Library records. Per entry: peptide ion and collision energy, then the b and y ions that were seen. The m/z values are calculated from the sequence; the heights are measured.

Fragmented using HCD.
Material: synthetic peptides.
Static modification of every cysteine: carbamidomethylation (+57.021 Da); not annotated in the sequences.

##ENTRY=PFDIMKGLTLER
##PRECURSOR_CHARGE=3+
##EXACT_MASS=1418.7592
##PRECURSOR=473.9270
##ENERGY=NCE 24
| mz | I [%] | ion |
| --- | --- | --- |
| 175.119 | 1 | y1 |
| 245.128 | 2 | b2 |
| 360.155 | 1 | b3 |
| 408.751 | 1 | y7++ |
| 417.246 | 1 | y3 |
| 451.744 | 1 | b8++ |
| 474.271 | 100 | y8++ |
| 518.293 | 2 | y4 |
| 530.813 | 1 | y9++ |
| 588.326 | 7 | y10++ |
| 604.280 | 1 | b5 |
| 661.860 | 6 | y11++ |
| 688.399 | 2 | y6 |
| 816.494 | 1 | y7 |

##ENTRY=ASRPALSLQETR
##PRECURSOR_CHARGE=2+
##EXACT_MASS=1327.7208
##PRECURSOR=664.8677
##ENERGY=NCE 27
| mz | I [%] | ion |
| --- | --- | --- |
| 175.119 | 17 | y1 |
| 276.167 | 100 | y2 |
| 315.178 | 60 | b3 |
| 507.783 | 18 | y9++ |
| 577.812 | 10 | b11++ |
| 924.526 | 7 | b9 |
| 1014.558 | 81 | y9 |
| 1053.569 | 96 | b10 |
| 1154.616 | 10 | b11 |

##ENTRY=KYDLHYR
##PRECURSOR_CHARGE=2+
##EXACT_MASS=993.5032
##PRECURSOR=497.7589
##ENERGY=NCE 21
| mz | I [%] | ion |
| --- | --- | --- |
| 175.119 | 10 | y1 |
| 292.166 | 15 | b2 |
| 338.182 | 9 | y2 |
| 407.193 | 17 | b3 |
| 433.711 | 30 | y6++ |
| 475.241 | 25 | y3 |
| 520.277 | 7 | b4 |
| 588.325 | 24 | y4 |
| 657.336 | 6 | b5 |
| 703.352 | 63 | y5 |
| 820.399 | 6 | b6 |
| 866.416 | 100 | y6 |

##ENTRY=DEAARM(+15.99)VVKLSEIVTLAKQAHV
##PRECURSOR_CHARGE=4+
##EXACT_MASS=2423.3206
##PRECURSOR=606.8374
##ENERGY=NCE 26
| mz | I [%] | ion |
| --- | --- | --- |
| 118.086 | 20 | y1 |
| 245.077 | 17 | b2 |
| 255.145 | 8 | y2 |
| 326.182 | 10 | y3 |
| 327.190 | 10 | y6++ |
| 383.732 | 10 | y7++ |
| 395.182 | 12 | b7++ |
| 434.256 | 27 | y8++ |
| 444.716 | 6 | b8++ |
| 454.241 | 11 | y4 |
| 483.790 | 6 | y9++ |
| 512.975 | 7 | y14+++ |
| 553.631 | 10 | b15+++ |
| 565.305 | 21 | b10++ |
| 582.336 | 69 | y5 |
| 591.326 | 100 | b16+++ |
| 648.370 | 25 | y12++ |
| 653.373 | 42 | y6 |
| 673.343 | 20 | b12++ |
| 703.745 | 10 | y19+++ |
| 704.912 | 34 | y13++ |
| 724.068 | 16 | b20+++ |
| 727.424 | 13 | y20+++ |
| 729.885 | 33 | b13++ |
| 766.457 | 21 | y7 |
| 768.959 | 32 | y14++ |
| 769.755 | 22 | b21+++ |
| 770.438 | 19 | y21+++ |
| 779.419 | 39 | b14++ |
| 789.356 | 7 | b7 |
| 829.943 | 23 | b15++ |
| 867.505 | 22 | y8 |
| 888.424 | 30 | b8 |